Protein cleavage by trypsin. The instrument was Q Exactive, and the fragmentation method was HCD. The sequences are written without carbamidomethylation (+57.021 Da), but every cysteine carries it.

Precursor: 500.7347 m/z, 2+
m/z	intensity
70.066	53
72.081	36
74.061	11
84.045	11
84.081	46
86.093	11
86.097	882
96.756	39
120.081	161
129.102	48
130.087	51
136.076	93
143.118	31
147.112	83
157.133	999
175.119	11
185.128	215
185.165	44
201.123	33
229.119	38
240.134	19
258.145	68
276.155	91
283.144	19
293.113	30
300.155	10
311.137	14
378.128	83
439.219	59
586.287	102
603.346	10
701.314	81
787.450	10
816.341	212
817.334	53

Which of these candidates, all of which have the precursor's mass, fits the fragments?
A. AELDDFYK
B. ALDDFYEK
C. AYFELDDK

B
Matching b and y ions: 1 for A, 8 for B and 1 for C.

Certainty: firm, 99%
Explained peaks: a2 (157.133); immonium L/I (86.097); b2 (185.128); y6 (816.341); immonium F (120.081); y4 (586.287); immonium Y (136.076); y2 (276.155); y1 (147.112); int DDF (378.128); y5 (701.314); y2-H2O (258.145); y3 (439.219); y1-NH3 (130.087); y1-H2O (129.102); immonium K-NH3 (84.081); int LD (229.119); int LD-CO (201.123); int YE (293.113); int FY-CO (283.144); int FY (311.137); immonium E-H2O (84.045); b3 (300.155)